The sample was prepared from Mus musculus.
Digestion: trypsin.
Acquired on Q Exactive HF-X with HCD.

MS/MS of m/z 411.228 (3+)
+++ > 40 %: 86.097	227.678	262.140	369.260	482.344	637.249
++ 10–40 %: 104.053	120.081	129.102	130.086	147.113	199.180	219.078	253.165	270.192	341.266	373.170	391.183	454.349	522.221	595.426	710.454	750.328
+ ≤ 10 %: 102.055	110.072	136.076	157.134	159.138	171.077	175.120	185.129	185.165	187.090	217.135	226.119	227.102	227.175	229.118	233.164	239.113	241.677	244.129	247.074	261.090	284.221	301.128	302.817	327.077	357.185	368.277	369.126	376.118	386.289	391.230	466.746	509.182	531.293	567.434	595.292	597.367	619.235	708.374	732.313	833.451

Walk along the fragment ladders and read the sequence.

The neutral mass of the precursor (m/z 411.228, 3+) is 1230.662 Da.

y series, C-terminal residue first, counted from water plus a proton (19.018):
y1 147.113: +128.095 = K
y2 262.140: +115.027 = D
y3 391.183: +129.043 = E
y4 522.221: +131.038 = M
y5 637.249: +115.028 = D
y6 750.328: +113.079 = L/I
Between the last y ion and the whole peptide (MH+): 481.34 = an unresolved gap

b-ion series, N-terminus onward, starting at 1.007 (a proton):
b2 270.192: +269.185 = maybe L/I + R; order not shown
b3 369.260: +99.068 = V
b4 482.344: +113.084 = L/I
b5 595.426: +113.082 = L/I
b6 710.454: +115.028 = D

From these steps alone: <269.185>VLLDMEDK. Mass does not tell L from I, so L stands for either.

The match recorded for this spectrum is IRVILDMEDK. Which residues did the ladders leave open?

Gap 269.185 -> IR (269.185)
Its calculated mass is 1230.664 Da, and the precursor gives 1230.662.

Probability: 99%
Fragment ions: [(147.113, "y1"), (262.140, "y2"), (391.183, "y3"), (522.221, "y4"), (637.249, "y5"), (750.328, "y6"), (270.192, "b2"), (369.260, "b3"), (482.344, "b4"), (241.677, "b4++"), (595.426, "b5"), (710.454, "b6"), (129.102, "y1-H2O"), (130.086, "y1-NH3"), (244.129, "y2-H2O"), (373.170, "y3-H2O"), (187.090, "y3-H2O++"), (619.235, "y5-H2O"), (253.165, "b2-NH3"), (233.164, "b4-NH3++"), (341.266, "a3"), (454.349, "a4"), (567.434, "a5"), (199.180, "internal IL-CO"), (219.078, "internal DM-CO"), (227.175, "internal IL"), (229.118, "internal LD"), (247.074, "internal DM"), (261.090, "internal ME"), (376.118, "internal DME"), (86.097, "Imm-L/I"), (102.055, "Imm-E"), (104.053, "Imm-M")]